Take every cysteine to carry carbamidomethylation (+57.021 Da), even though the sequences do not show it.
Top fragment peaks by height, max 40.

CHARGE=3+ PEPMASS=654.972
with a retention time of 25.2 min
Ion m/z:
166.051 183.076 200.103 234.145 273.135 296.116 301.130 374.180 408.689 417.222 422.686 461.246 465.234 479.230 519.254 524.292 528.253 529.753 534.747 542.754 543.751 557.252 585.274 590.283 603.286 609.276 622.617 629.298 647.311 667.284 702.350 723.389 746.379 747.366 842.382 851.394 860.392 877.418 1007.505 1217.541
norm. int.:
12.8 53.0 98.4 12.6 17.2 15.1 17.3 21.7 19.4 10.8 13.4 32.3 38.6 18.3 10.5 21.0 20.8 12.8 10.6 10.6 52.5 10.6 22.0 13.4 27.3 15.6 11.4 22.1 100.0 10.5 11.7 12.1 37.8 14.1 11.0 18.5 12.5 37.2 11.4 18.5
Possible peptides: no confident match
Neutral mass: 1961.894 Da

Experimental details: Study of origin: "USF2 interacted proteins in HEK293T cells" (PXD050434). This sample is of Homo sapiens origin. Conditions of this sample: strain: HEK293T; material: cells; genotype: overexpression of GFP-USF2; treatment: GFP-Trap pull-down (bait GFP-USF2); extract: GFP-Trap eluate. The sample was digested using trypsin. Fragment spectra were generated by HCD and measured on Orbitrap Exploris 240.